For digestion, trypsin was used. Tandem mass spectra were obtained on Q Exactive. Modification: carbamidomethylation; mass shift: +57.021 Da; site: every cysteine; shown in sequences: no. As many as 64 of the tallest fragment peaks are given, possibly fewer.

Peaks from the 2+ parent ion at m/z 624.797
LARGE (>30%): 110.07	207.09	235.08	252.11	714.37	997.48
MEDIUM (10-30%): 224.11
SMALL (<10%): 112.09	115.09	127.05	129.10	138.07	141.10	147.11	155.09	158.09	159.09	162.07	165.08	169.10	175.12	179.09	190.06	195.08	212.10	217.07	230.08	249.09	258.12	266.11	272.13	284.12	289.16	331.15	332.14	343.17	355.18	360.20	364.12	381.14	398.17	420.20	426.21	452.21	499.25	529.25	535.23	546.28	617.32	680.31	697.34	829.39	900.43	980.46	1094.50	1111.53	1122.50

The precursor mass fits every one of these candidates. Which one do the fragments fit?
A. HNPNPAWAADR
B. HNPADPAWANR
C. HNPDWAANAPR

HNPADPAWANR, labeled B.

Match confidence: 99%
Fragment assignments: immonium H (110.07) | immonium R-NH3 (112.09) | internal-PA-CO (141.10) | y1-NH3 (158.09) | immonium W (159.09) | internal-PA (169.10) | y1 (175.12) | internal-NP (212.10) | a2 (224.11) | b2-NH3 (235.08) | b2 (252.11) | internal-AW (258.12) | y2-NH3 (272.13) | internal-PAD (284.12) | y2 (289.16) | b3-H2O (331.15) | b3-NH3 (332.14) | y3-NH3 (343.17) | internal-PAW (355.18) | y3 (360.20) | internal-NPAD (398.17) | b4 (420.20) | internal-PAWA (426.21) | internal-PADPA (452.21) | y9^2 (499.25) | y4-NH3 (529.25) | b5 (535.23) | y4 (546.28) | y5 (617.32) | y6-NH3 (697.34) | y6 (714.37) | y7 (829.39) | y8 (900.43) | y9-NH3 (980.46) | y9 (997.48) | y10-NH3 (1094.50) | y10 (1111.53)